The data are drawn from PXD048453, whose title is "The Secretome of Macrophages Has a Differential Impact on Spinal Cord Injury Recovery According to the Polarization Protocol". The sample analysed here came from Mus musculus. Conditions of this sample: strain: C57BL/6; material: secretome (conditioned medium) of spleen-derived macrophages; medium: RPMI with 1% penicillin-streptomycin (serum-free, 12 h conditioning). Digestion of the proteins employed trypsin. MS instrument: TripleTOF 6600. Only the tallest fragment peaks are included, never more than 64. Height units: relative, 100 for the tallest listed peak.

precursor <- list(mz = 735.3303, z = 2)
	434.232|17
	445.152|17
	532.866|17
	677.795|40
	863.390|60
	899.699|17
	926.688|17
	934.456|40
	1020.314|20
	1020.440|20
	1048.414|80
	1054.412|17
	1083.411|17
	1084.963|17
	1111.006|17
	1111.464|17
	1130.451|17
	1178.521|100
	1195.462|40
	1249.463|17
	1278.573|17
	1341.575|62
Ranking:
1. KYDEADYYFQK: 0.99
Modified residues: none
Molecular formula: C69H92N14O22
Explained intensity: 59%
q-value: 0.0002
From protein: Interferon-induced protein with tetratricopeptide repeats 2 (Ifit2, Q64112)
Organism: Mus musculus
Matched peaks:
863.390: y6
934.456: y7
1020.440: a8
1048.414: b8
1178.521: y9
1195.462: b9
1341.575: y10